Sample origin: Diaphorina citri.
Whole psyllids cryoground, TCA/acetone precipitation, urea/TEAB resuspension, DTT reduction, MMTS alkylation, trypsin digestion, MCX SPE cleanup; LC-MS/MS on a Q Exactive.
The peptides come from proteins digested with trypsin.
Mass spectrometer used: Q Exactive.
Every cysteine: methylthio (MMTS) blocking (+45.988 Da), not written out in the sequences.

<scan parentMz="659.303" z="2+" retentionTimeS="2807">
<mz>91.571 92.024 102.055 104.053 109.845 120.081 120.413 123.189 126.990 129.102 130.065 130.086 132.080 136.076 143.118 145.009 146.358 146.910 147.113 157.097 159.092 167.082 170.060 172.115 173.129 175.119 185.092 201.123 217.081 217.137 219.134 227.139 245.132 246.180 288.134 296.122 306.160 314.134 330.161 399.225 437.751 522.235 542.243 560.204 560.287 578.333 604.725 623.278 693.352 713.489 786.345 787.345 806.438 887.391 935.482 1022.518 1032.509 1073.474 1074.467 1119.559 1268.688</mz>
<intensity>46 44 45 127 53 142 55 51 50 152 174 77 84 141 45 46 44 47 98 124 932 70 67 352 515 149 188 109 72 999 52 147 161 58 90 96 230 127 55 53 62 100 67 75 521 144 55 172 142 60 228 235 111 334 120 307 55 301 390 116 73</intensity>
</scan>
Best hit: MIWTYTSEMR
Posterior probability: 99%
Cleavages seen: 7 of 9
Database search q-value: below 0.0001
Protein: Delta-1-pyrroline-5-carboxylate synthase (LOC103511889, A0A3Q0J2Y8)
Position in protein: 340-349
Taxon: Diaphorina citri
Precursor neutral mass: 1316.591 Da
Annotated peaks: [(102.055, "imm. E"), (104.053, "imm. M"), (136.076, "imm. Y"), (159.092, "imm. W"), (175.119, "y_1"), (217.137, "a_2"), (245.132, "b_2"), (306.160, "y_2"), (522.235, "y_4"), (623.278, "y_5"), (786.345, "y_6"), (887.391, "y_7"), (1073.474, "y_8")]